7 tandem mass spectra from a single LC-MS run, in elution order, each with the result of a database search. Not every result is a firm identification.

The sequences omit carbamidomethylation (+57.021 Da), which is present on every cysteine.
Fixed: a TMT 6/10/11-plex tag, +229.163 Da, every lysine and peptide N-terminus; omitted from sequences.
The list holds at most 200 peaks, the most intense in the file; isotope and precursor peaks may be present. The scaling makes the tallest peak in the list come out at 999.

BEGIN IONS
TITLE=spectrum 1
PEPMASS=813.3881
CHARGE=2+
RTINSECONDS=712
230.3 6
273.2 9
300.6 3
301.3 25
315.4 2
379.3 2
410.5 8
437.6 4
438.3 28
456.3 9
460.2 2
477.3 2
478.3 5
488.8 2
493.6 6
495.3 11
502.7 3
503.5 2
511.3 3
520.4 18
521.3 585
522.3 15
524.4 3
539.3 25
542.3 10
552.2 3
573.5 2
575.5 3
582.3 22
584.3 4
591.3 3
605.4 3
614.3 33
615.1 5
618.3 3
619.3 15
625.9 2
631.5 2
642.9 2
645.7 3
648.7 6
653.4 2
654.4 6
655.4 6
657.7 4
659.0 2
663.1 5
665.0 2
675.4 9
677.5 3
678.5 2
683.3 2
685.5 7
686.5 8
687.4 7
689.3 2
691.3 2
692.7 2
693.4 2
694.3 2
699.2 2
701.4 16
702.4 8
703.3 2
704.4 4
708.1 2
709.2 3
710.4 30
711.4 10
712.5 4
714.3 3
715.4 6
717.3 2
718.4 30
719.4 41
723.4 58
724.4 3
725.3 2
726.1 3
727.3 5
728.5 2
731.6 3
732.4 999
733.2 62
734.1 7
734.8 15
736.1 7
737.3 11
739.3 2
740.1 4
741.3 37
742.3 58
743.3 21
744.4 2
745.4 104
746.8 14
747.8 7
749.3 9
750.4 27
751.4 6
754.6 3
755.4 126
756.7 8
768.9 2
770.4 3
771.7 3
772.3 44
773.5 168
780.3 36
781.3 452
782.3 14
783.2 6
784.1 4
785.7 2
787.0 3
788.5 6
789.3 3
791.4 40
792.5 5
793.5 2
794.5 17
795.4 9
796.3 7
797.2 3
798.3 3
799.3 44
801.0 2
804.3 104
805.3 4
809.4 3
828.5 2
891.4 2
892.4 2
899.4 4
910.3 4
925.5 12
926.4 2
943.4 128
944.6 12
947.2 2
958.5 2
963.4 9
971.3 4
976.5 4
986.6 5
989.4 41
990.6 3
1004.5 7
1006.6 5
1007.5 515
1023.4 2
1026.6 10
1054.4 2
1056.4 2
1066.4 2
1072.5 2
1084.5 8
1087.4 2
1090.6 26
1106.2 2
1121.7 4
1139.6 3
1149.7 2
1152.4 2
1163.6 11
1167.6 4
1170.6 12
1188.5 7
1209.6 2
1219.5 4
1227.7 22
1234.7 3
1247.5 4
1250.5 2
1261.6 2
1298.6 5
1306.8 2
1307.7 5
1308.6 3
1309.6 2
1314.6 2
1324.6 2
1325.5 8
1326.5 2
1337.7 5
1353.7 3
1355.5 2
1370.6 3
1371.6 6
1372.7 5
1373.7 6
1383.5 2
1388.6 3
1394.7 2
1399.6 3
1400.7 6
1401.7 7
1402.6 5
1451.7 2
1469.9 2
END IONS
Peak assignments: 1007.5 y9, 301.3 b1, 438.3 b2, 791.4 y7-H2O, 989.4 y9-H2O, 1090.6 y10-H3PO4, 1227.7 y11-H3PO4, 614.3 y11-H3PO4^2, 521.3 b3-H3PO4, 719.4 b5-H3PO4, 799.3 b5-H2O, 943.4 a7, 804.3 prec-H2O^2, 522.3 b3-H3PO4 isotope, 792.5 y7-H2O isotope, 990.6 y9-H2O isotope
Potential peptides:
  AHT[+79.9663]PTPGIYM[+15.9949]GR (70%)
  AHTPT[+79.9663]PGIYM[+15.9949]GR (15%)
Organism: Homo sapiens

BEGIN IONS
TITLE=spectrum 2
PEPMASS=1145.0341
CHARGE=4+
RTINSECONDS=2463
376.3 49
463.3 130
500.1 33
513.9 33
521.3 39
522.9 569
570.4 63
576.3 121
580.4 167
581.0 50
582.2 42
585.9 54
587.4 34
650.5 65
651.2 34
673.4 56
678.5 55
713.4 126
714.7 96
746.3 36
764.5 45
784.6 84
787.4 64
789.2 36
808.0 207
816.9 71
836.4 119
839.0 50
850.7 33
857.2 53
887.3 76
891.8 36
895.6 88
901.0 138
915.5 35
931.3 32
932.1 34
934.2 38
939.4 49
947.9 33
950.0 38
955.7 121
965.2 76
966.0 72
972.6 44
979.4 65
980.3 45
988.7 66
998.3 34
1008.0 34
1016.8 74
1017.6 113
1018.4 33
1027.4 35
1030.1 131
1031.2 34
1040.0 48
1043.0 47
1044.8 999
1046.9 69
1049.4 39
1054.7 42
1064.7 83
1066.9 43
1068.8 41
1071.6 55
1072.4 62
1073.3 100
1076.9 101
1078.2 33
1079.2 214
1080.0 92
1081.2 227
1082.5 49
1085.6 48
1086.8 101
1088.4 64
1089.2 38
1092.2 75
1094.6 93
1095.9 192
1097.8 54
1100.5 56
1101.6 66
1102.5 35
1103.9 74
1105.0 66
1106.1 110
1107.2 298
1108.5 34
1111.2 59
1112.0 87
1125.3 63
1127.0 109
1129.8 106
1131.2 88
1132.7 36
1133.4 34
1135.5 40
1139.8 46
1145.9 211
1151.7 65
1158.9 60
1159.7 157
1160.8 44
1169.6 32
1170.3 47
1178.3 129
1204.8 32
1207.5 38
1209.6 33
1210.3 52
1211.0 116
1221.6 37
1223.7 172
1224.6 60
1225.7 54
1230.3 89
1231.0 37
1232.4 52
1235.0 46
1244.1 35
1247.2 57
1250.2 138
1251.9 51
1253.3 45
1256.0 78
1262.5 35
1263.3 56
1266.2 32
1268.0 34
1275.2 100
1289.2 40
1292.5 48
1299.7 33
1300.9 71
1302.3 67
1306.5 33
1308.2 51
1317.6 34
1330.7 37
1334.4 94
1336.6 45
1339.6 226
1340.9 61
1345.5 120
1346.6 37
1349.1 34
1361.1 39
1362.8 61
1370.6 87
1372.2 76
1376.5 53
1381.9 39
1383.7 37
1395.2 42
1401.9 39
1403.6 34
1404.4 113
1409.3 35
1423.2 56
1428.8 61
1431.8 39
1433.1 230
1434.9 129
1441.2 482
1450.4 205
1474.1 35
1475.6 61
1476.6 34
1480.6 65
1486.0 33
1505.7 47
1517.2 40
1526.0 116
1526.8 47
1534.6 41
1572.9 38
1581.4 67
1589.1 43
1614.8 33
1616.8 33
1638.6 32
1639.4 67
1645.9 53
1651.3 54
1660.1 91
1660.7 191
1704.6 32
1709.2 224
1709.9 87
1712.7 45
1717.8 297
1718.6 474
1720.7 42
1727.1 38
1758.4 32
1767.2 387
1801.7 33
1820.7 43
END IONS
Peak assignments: 376.3 y1, 463.3 y2, 576.3 y3, 713.4 y4, 784.6 y5, 1044.8 y7, 522.9 y7^2, 1159.7 y8, 580.4 y8^2, 895.6 y12^2, 1275.2 y19^2, 1404.4 y21^2, 1433.1 y22^2, 1526.0 y24^2, 972.6 b5, 1079.2 b15^2, 1709.2 b25^2, 1767.2 b26^2, 1334.4 b30^3, 1299.7 b8-H3PO4, 1614.8 b11-H3PO4, 808.0 b11-H3PO4^2, 836.4 b12-H3PO4^2, 901.0 b13-H3PO4^2, 1030.1 b15-H3PO4^2, 1094.6 b16-H3PO4^2, 1223.7 b18-H3PO4^2, 1660.7 b25-H3PO4^2, 1717.8 b26-H3PO4^2, 955.7 b5-NH3 or y22^3, 1178.3 b26^3 or b27-H3PO4^3, 1211.0 y18^2 or b27^3, 1339.6 y20^2 or b31-H3PO4^3, 1345.5 y10 or b21-H3PO4^2, 1160.8 y8 isotope
Potential peptides:
  KAEQGS[+79.9663]EEEGEGEEEEEEGGESKADDPYAHLSK at M+1 (99%)
Monoisotopic mass: 4575.1109 Da; Organism: Homo sapiens

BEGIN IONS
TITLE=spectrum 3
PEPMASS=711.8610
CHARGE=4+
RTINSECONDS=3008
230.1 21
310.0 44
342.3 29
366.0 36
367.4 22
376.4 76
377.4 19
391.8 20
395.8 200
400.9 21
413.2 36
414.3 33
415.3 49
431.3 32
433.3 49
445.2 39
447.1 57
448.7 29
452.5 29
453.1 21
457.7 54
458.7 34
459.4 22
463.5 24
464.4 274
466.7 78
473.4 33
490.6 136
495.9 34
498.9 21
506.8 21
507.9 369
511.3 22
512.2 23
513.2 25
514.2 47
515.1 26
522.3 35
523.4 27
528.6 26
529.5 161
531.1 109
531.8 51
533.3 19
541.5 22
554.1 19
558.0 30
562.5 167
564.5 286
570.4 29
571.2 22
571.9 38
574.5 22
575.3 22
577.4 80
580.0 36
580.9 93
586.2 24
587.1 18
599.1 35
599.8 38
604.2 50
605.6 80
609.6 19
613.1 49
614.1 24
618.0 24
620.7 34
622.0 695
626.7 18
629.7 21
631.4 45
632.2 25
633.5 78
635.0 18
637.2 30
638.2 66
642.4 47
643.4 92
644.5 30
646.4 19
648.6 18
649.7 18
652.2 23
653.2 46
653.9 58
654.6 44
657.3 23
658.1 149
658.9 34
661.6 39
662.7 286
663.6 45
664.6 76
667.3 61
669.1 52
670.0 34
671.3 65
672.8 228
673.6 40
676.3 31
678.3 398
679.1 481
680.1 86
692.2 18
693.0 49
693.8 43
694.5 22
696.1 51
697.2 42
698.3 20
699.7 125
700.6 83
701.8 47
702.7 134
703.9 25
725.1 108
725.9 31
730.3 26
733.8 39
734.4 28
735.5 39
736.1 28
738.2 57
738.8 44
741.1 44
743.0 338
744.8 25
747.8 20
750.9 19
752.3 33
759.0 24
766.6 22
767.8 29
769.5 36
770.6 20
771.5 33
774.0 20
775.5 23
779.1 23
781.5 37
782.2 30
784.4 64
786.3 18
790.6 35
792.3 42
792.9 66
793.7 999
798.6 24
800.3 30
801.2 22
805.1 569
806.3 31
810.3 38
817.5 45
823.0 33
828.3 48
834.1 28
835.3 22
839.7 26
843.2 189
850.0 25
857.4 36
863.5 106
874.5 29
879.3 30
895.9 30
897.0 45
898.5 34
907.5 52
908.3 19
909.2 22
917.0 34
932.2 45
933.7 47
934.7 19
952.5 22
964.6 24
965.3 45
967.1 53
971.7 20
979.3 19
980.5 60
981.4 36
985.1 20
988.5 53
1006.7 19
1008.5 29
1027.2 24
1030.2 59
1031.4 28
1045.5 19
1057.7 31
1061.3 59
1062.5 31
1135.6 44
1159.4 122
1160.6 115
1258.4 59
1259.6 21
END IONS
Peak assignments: 790.6 y3, 395.8 y3^2, 464.4 y4^2, 507.9 y5^2, 564.5 y6^2, 622.0 y7^2, 678.3 y8^2, 743.0 y9^2, 793.7 y10^2, 529.5 y10^3, 562.5 y11^3, 605.6 y12^3, 672.8 y14^3, 445.2 b2, 828.3 b5, 1159.4 b8, 1258.4 b9, 643.4 b4-H3PO4, 580.9 b9-H3PO4^2, 843.2 y11^2 or y18^3, 644.5 b4-H3PO4 isotope, 1259.6 b9 isotope
Potential peptides:
  SQS[+79.9663]ESSDEVTELDLSHGKK at M+1 (55%)
  SQSES[+79.9663]SDEVTELDLSHGKK at M+1 (35%)
Organism: Homo sapiens

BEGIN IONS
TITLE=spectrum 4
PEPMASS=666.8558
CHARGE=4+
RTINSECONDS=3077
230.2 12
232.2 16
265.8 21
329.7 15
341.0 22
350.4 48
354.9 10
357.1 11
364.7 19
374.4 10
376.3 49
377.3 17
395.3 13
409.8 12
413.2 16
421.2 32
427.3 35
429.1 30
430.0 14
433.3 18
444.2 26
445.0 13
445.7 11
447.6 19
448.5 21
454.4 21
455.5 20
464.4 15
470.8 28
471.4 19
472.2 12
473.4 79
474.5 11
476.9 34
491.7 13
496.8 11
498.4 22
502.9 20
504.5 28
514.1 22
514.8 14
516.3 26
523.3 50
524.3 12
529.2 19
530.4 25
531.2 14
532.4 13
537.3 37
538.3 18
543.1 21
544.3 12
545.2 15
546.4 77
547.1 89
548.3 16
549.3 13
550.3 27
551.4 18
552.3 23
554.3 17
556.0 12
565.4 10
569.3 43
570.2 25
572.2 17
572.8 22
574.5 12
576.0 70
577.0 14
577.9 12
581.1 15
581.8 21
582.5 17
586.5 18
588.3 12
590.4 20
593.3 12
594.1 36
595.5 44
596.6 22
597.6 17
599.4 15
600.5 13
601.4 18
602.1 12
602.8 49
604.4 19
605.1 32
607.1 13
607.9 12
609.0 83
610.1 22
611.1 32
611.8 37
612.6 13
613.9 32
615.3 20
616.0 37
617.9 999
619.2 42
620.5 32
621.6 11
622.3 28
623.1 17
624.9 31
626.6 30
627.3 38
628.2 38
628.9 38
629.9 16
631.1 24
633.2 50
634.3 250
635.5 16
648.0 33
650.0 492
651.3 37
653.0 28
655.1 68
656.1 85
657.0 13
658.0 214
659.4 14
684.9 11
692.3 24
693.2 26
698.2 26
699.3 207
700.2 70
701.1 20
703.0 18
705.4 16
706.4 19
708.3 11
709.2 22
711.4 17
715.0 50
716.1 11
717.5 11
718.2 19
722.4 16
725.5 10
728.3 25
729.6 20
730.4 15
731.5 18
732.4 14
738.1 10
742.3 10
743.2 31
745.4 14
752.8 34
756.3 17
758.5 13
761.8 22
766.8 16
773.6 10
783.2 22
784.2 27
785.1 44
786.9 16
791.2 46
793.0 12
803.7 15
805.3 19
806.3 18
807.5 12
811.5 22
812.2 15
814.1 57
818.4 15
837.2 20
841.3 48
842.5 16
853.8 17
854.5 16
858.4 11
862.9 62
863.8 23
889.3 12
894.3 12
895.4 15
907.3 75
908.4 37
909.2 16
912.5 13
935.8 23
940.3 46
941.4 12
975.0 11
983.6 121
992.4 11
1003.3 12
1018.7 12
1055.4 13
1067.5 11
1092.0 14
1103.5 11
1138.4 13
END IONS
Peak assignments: 376.3 y1, 473.4 y2, 699.3 y4, 656.1 y7^2, 609.0 y12^3, 516.3 b3, 728.3 b5, 983.6 b14^2, 617.9 b10-H2O^2, 377.3 y1 isotope, 474.5 y2 isotope, 700.2 y4 isotope
Potential peptides:
  ASQPDLVDTPTS[+79.9663]SKPQ[+0.9840]PK (60%)

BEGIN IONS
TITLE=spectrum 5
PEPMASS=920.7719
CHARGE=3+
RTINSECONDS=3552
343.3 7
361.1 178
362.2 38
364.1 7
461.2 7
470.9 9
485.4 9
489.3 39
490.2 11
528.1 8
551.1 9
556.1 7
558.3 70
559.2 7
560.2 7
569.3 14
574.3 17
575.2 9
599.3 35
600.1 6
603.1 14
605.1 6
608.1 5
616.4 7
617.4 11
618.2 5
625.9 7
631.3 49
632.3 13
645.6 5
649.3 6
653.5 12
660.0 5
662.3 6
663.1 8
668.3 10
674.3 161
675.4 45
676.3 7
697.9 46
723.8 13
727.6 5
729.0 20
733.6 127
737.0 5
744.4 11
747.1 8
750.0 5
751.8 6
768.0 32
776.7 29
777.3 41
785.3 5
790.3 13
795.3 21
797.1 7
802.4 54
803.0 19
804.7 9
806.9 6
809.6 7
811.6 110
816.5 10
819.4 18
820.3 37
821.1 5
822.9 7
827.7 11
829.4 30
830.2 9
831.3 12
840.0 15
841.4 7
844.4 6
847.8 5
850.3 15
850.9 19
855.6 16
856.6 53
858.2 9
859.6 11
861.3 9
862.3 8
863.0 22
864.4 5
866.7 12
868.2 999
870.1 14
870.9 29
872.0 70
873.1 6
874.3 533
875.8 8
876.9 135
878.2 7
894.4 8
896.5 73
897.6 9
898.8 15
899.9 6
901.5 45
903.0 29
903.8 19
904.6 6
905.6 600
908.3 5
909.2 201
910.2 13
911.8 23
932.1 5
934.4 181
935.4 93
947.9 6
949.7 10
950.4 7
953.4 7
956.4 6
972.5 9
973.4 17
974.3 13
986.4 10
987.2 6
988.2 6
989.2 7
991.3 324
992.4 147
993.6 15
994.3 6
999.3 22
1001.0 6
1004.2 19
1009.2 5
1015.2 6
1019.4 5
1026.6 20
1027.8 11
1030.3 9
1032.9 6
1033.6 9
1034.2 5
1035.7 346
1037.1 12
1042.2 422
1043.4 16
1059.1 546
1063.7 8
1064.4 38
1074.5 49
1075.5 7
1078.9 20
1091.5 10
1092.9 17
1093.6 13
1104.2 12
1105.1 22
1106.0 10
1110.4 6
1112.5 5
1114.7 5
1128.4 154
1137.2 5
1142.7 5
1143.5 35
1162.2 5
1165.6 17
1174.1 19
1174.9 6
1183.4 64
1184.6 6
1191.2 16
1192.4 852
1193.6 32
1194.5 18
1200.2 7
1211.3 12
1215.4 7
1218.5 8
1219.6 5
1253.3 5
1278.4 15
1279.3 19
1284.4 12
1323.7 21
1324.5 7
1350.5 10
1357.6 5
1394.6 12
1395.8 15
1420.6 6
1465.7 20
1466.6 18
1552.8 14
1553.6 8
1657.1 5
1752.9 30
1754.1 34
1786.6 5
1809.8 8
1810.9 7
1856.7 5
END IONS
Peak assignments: 777.3 y6, 733.6 y13^2, 868.2 y16^2, 1035.7 b18^2, 1192.4 b22^2, 558.3 y3-H2O, 599.3 b10-H3PO4^2, 1143.5 b22-H3PO4^2, 811.6 b5 or b13-NH3^2, 559.2 y3-H2O isotope
Potential peptides:
  IDDGT[+79.9663]VNGRGCSPGESASGGLSK at M+1 (60%)
  IDDGT[+79.9663]VN[+0.9840]GRGCSPGESASGGLSK (25%)
  IDDGTVNGRGCS[+79.9663]PGESASGGLSK at M+1 (10%)
Organism: Homo sapiens

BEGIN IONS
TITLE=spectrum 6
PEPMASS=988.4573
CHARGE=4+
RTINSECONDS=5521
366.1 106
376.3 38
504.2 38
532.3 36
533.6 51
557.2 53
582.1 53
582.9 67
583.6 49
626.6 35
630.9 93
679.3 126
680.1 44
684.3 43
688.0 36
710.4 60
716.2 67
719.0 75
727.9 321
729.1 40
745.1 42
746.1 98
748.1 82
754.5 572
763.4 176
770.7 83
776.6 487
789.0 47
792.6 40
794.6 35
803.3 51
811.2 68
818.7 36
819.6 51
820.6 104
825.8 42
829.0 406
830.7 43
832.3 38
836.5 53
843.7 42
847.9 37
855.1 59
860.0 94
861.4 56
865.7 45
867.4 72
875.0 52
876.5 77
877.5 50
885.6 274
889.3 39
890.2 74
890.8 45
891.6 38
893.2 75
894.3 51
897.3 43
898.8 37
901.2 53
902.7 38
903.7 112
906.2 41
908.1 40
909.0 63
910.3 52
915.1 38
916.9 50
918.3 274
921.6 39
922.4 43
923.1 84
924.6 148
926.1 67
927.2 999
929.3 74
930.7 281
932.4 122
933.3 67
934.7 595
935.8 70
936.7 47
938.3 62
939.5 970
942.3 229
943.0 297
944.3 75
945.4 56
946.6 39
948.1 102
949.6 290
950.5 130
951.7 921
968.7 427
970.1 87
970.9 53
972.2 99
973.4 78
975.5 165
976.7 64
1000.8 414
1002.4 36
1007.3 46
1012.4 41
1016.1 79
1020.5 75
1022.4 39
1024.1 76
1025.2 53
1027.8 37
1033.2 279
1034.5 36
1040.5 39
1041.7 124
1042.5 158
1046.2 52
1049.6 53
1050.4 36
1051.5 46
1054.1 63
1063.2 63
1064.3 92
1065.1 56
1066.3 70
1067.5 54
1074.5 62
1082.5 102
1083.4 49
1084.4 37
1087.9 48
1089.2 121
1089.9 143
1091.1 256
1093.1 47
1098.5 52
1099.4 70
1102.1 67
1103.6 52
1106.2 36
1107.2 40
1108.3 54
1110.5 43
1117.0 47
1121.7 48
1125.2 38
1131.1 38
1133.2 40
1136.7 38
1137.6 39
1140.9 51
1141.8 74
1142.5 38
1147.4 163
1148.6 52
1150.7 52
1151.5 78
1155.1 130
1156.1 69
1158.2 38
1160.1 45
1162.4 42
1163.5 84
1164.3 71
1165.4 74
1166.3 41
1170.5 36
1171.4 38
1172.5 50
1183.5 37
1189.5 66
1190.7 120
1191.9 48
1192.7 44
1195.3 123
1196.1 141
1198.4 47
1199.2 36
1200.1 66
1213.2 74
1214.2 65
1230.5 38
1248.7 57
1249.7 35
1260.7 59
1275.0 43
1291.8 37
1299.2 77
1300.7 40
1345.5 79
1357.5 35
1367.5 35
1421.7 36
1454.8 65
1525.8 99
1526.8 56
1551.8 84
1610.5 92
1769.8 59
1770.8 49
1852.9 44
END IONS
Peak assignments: 1163.5 y11, 1260.7 y12, 630.9 y12^2, 679.3 y13^2, 1551.8 y15, 776.6 y15^2, 860.0 y16^2, 903.7 y17^2, 1000.8 y19^2, 1091.1 y20^2, 1525.8 b13, 763.4 b13^2, 829.0 b14^2, 1769.8 b15, 885.6 b15^2, 943.0 y18-H2O^2, 932.4 b7-H2O, 1852.9 b16-H3PO4, 975.5 b17-H3PO4^2, 727.9 y14^2 or b12^2, 951.7 y19-H3PO4^2 or y18^2, 1064.3 b18-H2O^2 or b8, 1147.4 y21^2 or b9-H2O, 933.3 b7-H2O isotope, 1526.8 b13 isotope, 1770.8 b15 isotope
Potential peptides:
  TLGSQSFNTSDSAMLT[+79.9663]PPSS[+79.9663]PPPPPPPGEEPATLR at M+1 (65%)
  TLGSQSFNTSDSAMLTPPS[+79.9663]S[+79.9663]PPPPPPPGEEPATLR at M+1 (25%)
Organism: Homo sapiens

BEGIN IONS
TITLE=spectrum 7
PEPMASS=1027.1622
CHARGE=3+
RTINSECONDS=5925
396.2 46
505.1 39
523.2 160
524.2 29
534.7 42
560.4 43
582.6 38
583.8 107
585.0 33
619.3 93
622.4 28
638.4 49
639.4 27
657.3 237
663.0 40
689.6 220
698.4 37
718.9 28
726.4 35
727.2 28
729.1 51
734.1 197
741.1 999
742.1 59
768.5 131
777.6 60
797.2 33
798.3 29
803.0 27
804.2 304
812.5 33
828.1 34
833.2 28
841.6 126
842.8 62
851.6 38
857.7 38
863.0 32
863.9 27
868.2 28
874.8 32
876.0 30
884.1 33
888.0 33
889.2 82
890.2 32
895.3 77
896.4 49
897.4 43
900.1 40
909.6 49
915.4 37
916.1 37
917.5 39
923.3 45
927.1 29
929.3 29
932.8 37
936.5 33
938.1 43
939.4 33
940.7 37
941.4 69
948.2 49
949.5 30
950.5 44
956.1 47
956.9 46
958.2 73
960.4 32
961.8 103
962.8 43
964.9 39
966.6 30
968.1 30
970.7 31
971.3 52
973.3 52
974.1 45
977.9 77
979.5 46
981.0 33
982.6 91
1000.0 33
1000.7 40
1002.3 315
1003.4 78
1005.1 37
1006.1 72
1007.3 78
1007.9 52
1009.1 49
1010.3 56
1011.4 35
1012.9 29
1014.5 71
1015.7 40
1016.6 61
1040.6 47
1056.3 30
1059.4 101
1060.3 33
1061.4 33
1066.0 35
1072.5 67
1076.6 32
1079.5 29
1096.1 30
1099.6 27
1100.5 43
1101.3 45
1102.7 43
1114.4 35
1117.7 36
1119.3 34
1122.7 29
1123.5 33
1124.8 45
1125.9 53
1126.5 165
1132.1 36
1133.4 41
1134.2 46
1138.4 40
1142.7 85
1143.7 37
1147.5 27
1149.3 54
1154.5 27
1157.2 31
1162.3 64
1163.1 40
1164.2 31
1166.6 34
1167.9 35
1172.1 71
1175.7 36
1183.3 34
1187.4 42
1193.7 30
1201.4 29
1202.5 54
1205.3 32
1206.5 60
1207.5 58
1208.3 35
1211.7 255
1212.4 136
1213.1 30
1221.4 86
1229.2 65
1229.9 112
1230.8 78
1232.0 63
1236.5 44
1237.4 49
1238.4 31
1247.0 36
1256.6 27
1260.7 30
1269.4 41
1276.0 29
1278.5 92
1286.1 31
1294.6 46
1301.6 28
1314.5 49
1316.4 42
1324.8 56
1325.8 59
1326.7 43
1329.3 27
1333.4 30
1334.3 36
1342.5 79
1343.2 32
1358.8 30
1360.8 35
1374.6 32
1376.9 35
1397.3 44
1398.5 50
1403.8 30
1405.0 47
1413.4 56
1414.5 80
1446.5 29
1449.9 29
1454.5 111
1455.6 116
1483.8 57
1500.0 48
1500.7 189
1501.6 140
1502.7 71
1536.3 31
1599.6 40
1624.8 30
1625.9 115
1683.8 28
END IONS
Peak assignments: 523.2 y2, 638.4 y3, 619.3 y8^2, 741.1 y10^2, 1211.7 y18^2, 560.4 b3, 657.3 b4, 1100.5 b8, 1221.4 b19^2, 1278.5 b20^2, 1500.7 b12-H3PO4, 1229.9 b20-H3PO4^2, 1212.4 b19-H2O^2 or b19-NH3^2, 524.2 y2 isotope, 1501.6 b12-H3PO4 isotope
Potential peptides:
  TTQPSINESES[+79.9663]DPFEVVRDDFK at M+1 (45%)
  TTQPSINES[+79.9663]ESDPFEVVRDDFK at M+1 (30%)
  TTQPS[+79.9663]INESESDPFEVVRDDFK at M+1 (20%)
Organism: Homo sapiens

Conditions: The sample originates from Homo sapiens. Experimental condition: strain: HEK293T; material: cells; extract: phosphopeptide enrichment (Fe-NTA); fraction: 5. The peptides result from digestion with trypsin. Spectra were acquired by CID fragmentation; the instrument was Orbitrap Fusion Lumos. MS2 resolution: low (0.5 m/z tolerance).